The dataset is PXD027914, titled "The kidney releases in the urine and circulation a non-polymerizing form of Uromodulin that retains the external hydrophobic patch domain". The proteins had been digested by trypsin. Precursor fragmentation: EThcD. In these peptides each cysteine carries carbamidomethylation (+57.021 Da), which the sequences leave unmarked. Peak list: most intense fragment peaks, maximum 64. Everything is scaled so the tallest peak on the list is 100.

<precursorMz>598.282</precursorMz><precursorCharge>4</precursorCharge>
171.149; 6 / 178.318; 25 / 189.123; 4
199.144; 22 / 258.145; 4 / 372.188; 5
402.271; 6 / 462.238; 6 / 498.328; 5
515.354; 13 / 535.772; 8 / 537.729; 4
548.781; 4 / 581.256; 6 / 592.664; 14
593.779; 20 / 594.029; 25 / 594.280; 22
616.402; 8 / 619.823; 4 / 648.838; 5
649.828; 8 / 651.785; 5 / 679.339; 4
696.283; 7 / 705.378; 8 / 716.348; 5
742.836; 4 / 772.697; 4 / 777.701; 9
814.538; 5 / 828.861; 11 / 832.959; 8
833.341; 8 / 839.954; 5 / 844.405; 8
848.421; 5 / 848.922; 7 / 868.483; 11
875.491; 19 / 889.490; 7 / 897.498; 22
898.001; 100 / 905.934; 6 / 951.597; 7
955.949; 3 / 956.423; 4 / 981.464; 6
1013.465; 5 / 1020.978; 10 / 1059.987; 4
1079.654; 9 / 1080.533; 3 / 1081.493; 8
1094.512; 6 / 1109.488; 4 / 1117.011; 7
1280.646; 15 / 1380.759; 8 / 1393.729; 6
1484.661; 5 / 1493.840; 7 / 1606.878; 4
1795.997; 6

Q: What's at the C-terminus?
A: R = arginine.

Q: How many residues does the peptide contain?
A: Length: 21 residues.

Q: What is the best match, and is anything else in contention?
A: EGFETDHYIDIFDGGPTLHAR
ID confidence: almost certain

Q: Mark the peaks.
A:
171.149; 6 [none] / 178.318; 25 [none] / 189.123; 4 [none]
199.144; 22 [none] / 258.145; 4 [none] / 372.188; 5 [none]
402.271; 6 [none] / 462.238; 6 [y9++] / 498.328; 5 [none]
515.354; 13 [none] / 535.772; 8 [y10++] / 537.729; 4 [b9-H2O++]
548.781; 4 [none] / 581.256; 6 [c5] / 592.664; 14 [none]
593.779; 20 [precursor-H2O++++] / 594.029; 25 [precursor-NH3++++] / 594.280; 22 [precursor-NH3++++ 13C]
616.402; 8 [none] / 619.823; 4 [none] / 648.838; 5 [none]
649.828; 8 [y12++] / 651.785; 5 [b11-H2O++] / 679.339; 4 [none]
696.283; 7 [c6] / 705.378; 8 [none] / 716.348; 5 [none]
742.836; 4 [c12++] / 772.697; 4 [none] / 777.701; 9 [none]
814.538; 5 [none] / 828.861; 11 [c14++] / 832.959; 8 [none]
833.341; 8 [c7] / 839.954; 5 [none] / 844.405; 8 [none]
848.421; 5 [z15++] / 848.922; 7 [z15++ 13C] / 868.483; 11 [none]
875.491; 19 [none] / 889.490; 7 [none] / 897.498; 22 [none]
898.001; 100 [none] / 905.934; 6 [z16++] / 951.597; 7 [none]
955.949; 3 [y17-NH3++] / 956.423; 4 [c17++] / 981.464; 6 [none]
1013.465; 5 [none] / 1020.978; 10 [z18++] / 1059.987; 4 [none]
1079.654; 9 [none] / 1080.533; 3 [none] / 1081.493; 8 [c19++]
1094.512; 6 [z19++] / 1109.488; 4 [c9] / 1117.011; 7 [c20++]
1280.646; 15 [y12-H2O] / 1380.759; 8 [none] / 1393.729; 6 [y13-H2O]
1484.661; 5 [c12] / 1493.840; 7 [none] / 1606.878; 4 [none]
1795.997; 6 [none]

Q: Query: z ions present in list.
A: z15, z16, z18 and z19.

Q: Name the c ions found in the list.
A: c5, c6, c7, c9, c12, c14, c17, c19 and c20.

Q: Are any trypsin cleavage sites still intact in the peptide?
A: The peptide contains none.

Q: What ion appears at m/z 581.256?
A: The signal at m/z 581.256 is annotated c5: the first 5 residues (EGFET), charge 1+.